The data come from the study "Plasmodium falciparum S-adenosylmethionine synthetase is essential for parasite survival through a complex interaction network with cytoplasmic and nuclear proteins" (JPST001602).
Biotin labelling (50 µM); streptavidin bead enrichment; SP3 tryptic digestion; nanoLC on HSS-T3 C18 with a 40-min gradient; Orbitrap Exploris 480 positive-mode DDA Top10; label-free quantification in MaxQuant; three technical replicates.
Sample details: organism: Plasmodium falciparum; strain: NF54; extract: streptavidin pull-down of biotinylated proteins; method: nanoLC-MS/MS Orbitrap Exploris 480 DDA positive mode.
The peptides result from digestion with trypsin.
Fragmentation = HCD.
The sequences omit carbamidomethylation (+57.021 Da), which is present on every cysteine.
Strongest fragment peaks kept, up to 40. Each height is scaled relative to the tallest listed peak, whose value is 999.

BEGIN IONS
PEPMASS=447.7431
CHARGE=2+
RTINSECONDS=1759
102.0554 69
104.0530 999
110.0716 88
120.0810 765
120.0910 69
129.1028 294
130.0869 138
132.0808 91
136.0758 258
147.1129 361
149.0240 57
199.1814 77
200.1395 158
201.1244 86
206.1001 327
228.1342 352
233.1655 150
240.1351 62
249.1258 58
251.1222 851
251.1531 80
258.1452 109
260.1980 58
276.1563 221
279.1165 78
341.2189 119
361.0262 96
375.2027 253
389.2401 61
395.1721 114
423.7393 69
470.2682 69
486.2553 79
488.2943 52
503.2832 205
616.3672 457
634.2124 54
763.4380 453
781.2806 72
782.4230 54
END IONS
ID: MFLNIEK - high
Mass error: +4.0 ppm
Matched intensity: 75%
Measured neutral mass: 893.472 Da
Peaks accounted for: 104.05: immonium M, 251.12: a2, 120.08: immonium F, 616.37: y5, 763.44: y6, 147.11: y1, 228.13: int LN, 129.10: y1-H2O, 375.20: int FLN, 276.16: y2, 503.28: y4, 200.14: int LN-CO, 130.09: y1-NH3, 341.22: int LNI, 258.15: y2-H2O, 486.26: y4-NH3, 279.12: b2, 102.06: immonium E, 389.24: y3